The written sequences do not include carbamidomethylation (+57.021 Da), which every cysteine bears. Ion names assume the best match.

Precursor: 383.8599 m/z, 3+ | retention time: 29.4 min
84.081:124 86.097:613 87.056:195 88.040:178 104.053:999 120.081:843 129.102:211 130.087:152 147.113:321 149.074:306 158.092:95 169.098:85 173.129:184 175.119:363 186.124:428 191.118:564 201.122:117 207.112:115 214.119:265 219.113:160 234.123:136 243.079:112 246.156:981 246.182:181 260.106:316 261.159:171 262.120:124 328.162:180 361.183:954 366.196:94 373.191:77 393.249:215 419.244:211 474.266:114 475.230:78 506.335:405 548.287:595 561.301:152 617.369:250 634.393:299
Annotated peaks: 175.119 y1 +R | 246.156 y2 +A | 361.183 y3 +D | 474.266 y4 +L | 561.301 y5 +S | 214.119 b2 +NV | 328.162 b3 +N | 475.230 b4 +F | 158.092 y1-NH3 | 87.056 a1 | 186.124 a2 | 173.129 internal SL-CO | 201.122 internal SL | 234.123 internal NF-CO | 262.120 internal NF | 86.097 imm. L/I | 88.040 imm. D | 120.081 imm. F
Proposed peptide: NVNFNSLDAR - confident, 99%
Chemical formula: C48H76N16O17; Calculated monoisotopic mass: 1148.5574 Da; Mass error: +0.4 ppm; Matched intensity: 50%; Cleavages seen: 8 of 9; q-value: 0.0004; Protein's organism: Psylliodes chrysocephalus; Neutral mass: 1148.558 Da; Order not fixed by the main ion series: N1-V2

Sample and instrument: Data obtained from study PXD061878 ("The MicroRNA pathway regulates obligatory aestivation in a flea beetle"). Sample origin: Psylliodes chrysocephalus. enzyme=trypsin. MS2 spectra: HCD, acquired on Q Exactive.